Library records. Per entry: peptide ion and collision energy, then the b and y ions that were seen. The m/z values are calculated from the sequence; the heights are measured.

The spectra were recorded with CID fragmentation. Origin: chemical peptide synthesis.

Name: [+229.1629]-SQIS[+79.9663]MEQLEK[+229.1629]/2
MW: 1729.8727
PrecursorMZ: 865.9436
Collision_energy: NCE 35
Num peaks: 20
317.202 31 b1
376.276 85 y1
438.255 2 y5 2+
445.261 49 b2
503.776 4 y6 2+
505.318 50 y2
558.345 45 b3
587.275 11 y7 2+
618.402 52 y3
643.817 2 y8 2+
725.343 1 b4
746.461 72 y4
875.504 31 y5
985.426 29 b6
1006.544 100 y6
1113.485 17 b7
1173.542 40 y7
1226.569 18 b8
1286.626 6 y8
1355.612 40 b9

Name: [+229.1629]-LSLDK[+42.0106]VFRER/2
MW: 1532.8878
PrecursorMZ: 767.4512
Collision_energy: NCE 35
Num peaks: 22
304.162 2 y2
343.254 8 b1
430.286 7 b2
438.756 4 y6 2+
460.263 1 y3
543.370 5 b3
552.812 1 y8 2+
596.328 3 y9 2+
607.331 3 y4
615.874 6 b8 2+
658.397 100 b4
680.395 35 b9 2+
706.399 4 y5
828.503 9 b5
876.505 64 y6
927.571 9 b6
991.532 3 y7
1074.640 4 b7
1104.616 1 y8
1191.648 4 y9
1230.741 3 b8
1359.783 21 b9

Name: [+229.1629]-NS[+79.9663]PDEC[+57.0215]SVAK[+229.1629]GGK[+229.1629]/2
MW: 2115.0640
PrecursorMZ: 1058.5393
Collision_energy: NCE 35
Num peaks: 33
344.213 8 b1
376.276 5 y1
433.297 4 y2
490.319 21 y3
509.345 1 y6 2+
511.211 19 b2
608.264 2 b3
632.876 2 y8 2+
697.397 16 y9 2+
723.291 55 b4
754.911 4 y10 2+
803.437 29 y11 2+
813.884 3 b10 2+
842.394 3 b11 2+
847.577 22 y4
852.334 22 b5
870.905 7 b12 2+
886.936 8 y12 2+
918.614 37 y5
1012.364 25 b6
1017.682 27 y6
1099.396 1 b7
1104.714 15 y7
1198.465 3 b8
1264.745 29 y8
1269.502 9 b9
1393.787 94 y9
1508.814 1 y10
1605.867 100 y11
1626.760 10 b10
1683.781 4 b11
1740.803 3 b12
1772.865 2 y12

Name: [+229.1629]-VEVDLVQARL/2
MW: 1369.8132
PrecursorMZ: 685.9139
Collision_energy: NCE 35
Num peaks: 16
288.203 1 y2
329.239 13 b1
359.240 3 y3
458.281 26 b2
487.299 5 y4
557.350 9 b3
586.367 18 y5
620.367 47 b9 2+
699.451 100 y6
785.461 27 b5
814.478 11 y7
884.529 28 b6
913.547 20 y8
1012.588 11 b7
1042.589 27 y9
1083.625 5 b8

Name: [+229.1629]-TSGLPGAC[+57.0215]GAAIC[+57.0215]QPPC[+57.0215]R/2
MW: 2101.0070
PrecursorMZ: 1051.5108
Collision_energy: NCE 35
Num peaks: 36
331.218 5 b1
418.250 7 b2
432.202 3 y3
475.271 22 b3
529.255 24 y4
588.355 46 b4
645.281 2 y11 2+
657.314 6 y5
685.408 4 b5
709.310 2 y13 2+
742.430 5 b6
757.837 9 y14 2+
813.467 11 b7
814.379 2 y15 2+
817.344 13 y6
842.889 1 y16 2+
886.405 8 y17 2+
930.428 8 y7
973.497 9 b8
1001.466 18 y8
1030.519 13 b9
1072.503 3 y9
1101.556 6 b10
1129.524 10 y10
1172.593 13 b11
1285.677 10 b12
1289.555 11 y11
1360.592 4 y12
1417.613 8 y13
1445.708 5 b13
1514.666 100 y14
1573.766 22 b14
1627.750 5 y15
1684.772 7 y16
1771.804 9 y17
1927.903 3 b17

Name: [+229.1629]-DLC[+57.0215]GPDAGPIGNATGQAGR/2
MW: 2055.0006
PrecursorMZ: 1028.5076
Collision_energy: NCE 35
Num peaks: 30
345.197 11 b1
458.281 8 b2
488.258 3 y5
589.305 5 y6
618.312 14 b3
660.342 6 y7
675.333 8 b4
772.386 2 b5
774.385 4 y8
831.407 15 y9
887.413 99 b6
958.450 16 b7
1015.472 6 b8
1041.544 10 y11
1098.565 20 y12
1112.524 1 b9
1169.602 100 y13
1225.608 12 b10
1282.630 3 b11
1284.629 2 y14
1381.682 11 y15
1396.673 5 b12
1438.703 18 y16
1467.710 4 b13
1568.758 3 b14
1598.734 8 y17
1711.818 11 y18
1753.838 2 b16
1824.875 1 b17
1881.896 2 b18

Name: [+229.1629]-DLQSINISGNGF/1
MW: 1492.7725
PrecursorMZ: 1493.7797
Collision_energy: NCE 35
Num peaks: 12
458.281 7 b2
586.340 27 b3
673.372 32 b4
708.331 2 y7
786.456 44 b5
900.499 100 b6
1013.583 89 b7
1100.615 37 b8
1149.590 3 y11
1157.636 13 b9
1271.679 50 b10
1328.701 25 b11

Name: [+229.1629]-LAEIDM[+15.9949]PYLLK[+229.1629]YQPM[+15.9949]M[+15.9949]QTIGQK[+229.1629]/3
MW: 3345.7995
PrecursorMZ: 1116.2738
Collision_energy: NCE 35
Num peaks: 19
376.276 14 y1
543.334 29 b3
561.356 29 y3
771.445 100 b5
881.515 29 b11 2+
918.480 14 b6
963.047 29 b12 2+
1027.076 100 b13 2+
1028.570 14 y13 2+
1085.112 86 y14 2+
1166.644 14 y15 2+
1215.171 29 y16 2+
1288.688 29 y17 2+
1294.670 57 y9
1393.733 29 b19 2+
1422.728 14 y10
1486.273 14 b21 2+
1502.784 14 y21 2+
1585.792 14 y11

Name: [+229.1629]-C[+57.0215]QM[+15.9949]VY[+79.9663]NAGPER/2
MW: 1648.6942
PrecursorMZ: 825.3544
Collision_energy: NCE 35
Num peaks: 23
304.162 7 y2
390.201 66 b1
401.214 48 y3
443.676 3 y7 2+
458.236 93 y4
493.211 2 y8 2+
518.259 100 b2
529.273 58 y5
566.728 7 y9 2+
630.758 9 y10 2+
643.316 27 y6
665.295 40 b3
764.363 87 b4
886.345 38 y7
985.414 36 y8
1007.393 17 b5
1121.436 45 b6
1132.449 23 y9
1192.473 64 b7
1249.494 55 b8
1260.508 5 y10
1346.547 2 b9
1475.590 51 b10

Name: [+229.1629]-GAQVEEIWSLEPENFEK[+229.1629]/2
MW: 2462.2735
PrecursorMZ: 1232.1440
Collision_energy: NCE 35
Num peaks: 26
358.229 1 b2
376.276 5 y1
486.287 9 b3
505.318 4 y2
585.356 9 b4
652.387 5 y3
714.398 14 b5
766.430 12 y4
843.441 47 b6
895.472 2 y5
939.970 1 y13 2+
956.525 51 b7
992.525 100 y6
1121.568 26 y7
1142.604 36 b8
1321.684 34 y9
1342.720 9 b10
1471.763 62 b11
1507.763 37 y10
1620.847 10 y11
1697.858 5 b13
1749.890 7 y12
1811.901 2 b14
1878.932 4 y13
1958.970 2 b15
1978.001 2 y14

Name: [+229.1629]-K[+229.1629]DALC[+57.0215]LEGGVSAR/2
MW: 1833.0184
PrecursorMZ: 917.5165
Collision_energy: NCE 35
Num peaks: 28
333.188 2 y3
489.278 2 y5
546.299 45 y6
580.349 2 b6 2+
587.428 14 b1
644.870 3 b7 2+
673.381 4 b8 2+
675.342 8 y7
701.892 14 b9 2+
702.455 100 b2
751.426 15 b10 2+
773.492 8 b3
788.426 8 y8
794.942 12 b11 2+
830.461 15 b12 2+
886.576 23 b4
948.457 7 y9
1046.607 4 b5
1061.541 6 y10
1132.578 87 y11
1159.691 7 b6
1247.605 19 y12
1288.734 41 b7
1345.755 4 b8
1402.776 3 b9
1501.845 5 b10
1588.877 4 b11
1659.914 8 b12